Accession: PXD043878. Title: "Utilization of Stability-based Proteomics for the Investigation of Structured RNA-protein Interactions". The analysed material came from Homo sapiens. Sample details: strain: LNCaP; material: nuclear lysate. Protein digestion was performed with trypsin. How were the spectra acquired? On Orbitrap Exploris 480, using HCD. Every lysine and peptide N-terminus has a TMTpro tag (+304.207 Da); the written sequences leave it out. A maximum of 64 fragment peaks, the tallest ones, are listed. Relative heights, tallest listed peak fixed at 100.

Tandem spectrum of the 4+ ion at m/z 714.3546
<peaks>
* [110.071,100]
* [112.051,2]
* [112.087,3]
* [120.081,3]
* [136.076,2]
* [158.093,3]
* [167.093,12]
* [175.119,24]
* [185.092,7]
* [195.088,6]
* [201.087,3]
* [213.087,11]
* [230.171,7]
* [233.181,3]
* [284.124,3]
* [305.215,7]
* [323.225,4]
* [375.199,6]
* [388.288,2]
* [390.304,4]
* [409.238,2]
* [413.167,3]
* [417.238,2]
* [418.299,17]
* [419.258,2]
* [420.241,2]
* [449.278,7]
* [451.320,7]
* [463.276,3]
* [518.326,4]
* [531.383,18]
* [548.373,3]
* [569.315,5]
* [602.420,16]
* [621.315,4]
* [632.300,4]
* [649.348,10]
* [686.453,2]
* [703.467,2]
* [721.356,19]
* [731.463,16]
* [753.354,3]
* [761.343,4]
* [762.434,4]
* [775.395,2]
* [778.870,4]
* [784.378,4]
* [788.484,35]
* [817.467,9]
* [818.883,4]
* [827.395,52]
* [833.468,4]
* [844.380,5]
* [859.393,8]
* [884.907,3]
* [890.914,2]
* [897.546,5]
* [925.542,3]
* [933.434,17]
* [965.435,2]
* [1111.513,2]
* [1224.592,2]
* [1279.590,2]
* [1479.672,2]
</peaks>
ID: LLAEGHPDPDAELQRM[Oxidation]EQEAER
Posterior probability: 99%
Mods: oxidation on M16; Elemental formula: C113[13C]7H193N33[15N]2O43S; Monoisotopic mass: 2853.3888 Da; Precursor mass error: +0.2 ppm; Intensity explained: 79%; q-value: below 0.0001; Source protein: RNA-binding protein 25 (RBM25, P49756); Position in protein: 550-571; Organism: Homo sapiens; Order taken from the database: P7-D8, P9-D10, A11-E12, L13-M16, Q18-E19, A20-E21
Ion assignments: imm. H = 110.071 | imm. R-NH3 = 112.087 | y1-NH3 = 158.093 | int GH-CO = 167.093 | y1 = 175.119 | int PD-CO = 185.092 | int GH = 195.088 | int AE = 201.087 | int PD = 213.087 | int PDA = 284.124 | intact tag = 305.215 | y3 = 375.199 | a1 = 390.304 | int PDAE = 413.167 | b1 = 418.299 | b6(2+) = 463.276 | b2 = 531.383 | b8(2+) = 569.315 | b3 = 602.420 | y5 = 632.300 | a4 = 703.467 | y12-CH4SO(2+) = 721.356 | b4 = 731.463 | y12(2+) = 753.354 | y6 = 761.343 | b12(2+) = 775.395 | b5 = 788.484 | y14-CH4SO(2+) = 827.395 | y7-CH4SO = 844.380 | y14(2+) = 859.393 | a6 = 897.546 | b6 = 925.542 | y16-CH4SO(2+) = 933.434 | y16(2+) = 965.435